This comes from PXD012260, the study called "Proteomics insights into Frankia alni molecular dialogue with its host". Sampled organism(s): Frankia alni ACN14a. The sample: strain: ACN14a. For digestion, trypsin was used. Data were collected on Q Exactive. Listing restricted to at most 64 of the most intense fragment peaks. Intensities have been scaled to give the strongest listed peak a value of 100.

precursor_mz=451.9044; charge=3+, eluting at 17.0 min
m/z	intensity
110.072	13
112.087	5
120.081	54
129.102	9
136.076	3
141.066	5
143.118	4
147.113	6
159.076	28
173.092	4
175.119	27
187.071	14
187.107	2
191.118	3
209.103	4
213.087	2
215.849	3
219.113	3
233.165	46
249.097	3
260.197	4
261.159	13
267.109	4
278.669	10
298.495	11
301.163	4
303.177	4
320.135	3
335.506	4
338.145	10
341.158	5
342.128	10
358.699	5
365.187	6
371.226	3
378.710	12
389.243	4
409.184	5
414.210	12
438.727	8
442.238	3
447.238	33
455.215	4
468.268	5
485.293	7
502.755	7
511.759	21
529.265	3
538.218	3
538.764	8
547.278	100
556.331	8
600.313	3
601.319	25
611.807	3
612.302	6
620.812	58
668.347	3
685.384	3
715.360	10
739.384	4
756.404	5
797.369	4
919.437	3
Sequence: LFAEHAEAPGRR (firm)
Mods: none | Calculated mass: 1352.6949 Da | Error: -2.6 ppm | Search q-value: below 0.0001 | Order taken from the database: A6-E7, P9-R11
Ions assigned:
imm(H) 110.072
imm(R-NH3) 112.087
imm(F) 120.081
y1 175.119
FA-CO internal 191.118
HA internal 209.103
FA internal 219.113
a2 233.165
EH-H2O internal 249.097
b2 261.159
EH internal 267.109
y5++ 278.669
AEH-H2O internal 320.135
AEH internal 338.145
y10+++ 365.187
y7++ 378.710
AEHA internal 409.184
y11+++ 414.210
y8-NH3++ 438.727
y8++ 447.238
y4-NH3 468.268
y4 485.293
y9-H2O++ 502.755
y9++ 511.759
y10-NH3++ 538.764
y10++ 547.278
y5 556.331
y11-H2O++ 611.807
y11-NH3++ 612.302
y11++ 620.812
y6-NH3 668.347
y7-NH3 739.384
y7 756.404